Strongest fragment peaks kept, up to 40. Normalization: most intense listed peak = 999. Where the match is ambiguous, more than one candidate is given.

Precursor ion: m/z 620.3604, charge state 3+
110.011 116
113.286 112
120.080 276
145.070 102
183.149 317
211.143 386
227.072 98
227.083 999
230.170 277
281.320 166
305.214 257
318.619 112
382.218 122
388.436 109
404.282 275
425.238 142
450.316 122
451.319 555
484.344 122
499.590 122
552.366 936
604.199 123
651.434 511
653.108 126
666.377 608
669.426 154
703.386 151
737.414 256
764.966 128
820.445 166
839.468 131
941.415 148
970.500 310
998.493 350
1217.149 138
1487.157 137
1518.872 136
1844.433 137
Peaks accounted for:
ion	m/z
y1+	451.32
y2+	552.37
y3+	651.43
b1+	404.28
b3+	666.38
b4+	737.41
b6+	998.49
b5-H2O+	820.45
a6+	970.50
internal PL-CO	183.15
internal PL	211.14
imm(F)	120.08
cleaved tag	305.21
Proposed sequence: [+304.2071]-VFDATC[+57.0215]PLVTK[+304.2071], probability 0.99
Mods: a TMTpro tag on the N-terminus, carbamidomethylation on C6 and a TMTpro tag on K11 | Formula: C72[13C]14H141N15[15N]4O23S | Intensity explained: 55% | Bond coverage: 7 of 10 | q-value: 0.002 | Neutral mass: 1858.059 Da

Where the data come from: Proteolysis: trypsin. MS used: Orbitrap Exploris 480. The software merged each recognised isotope cluster into one peak at charge 1.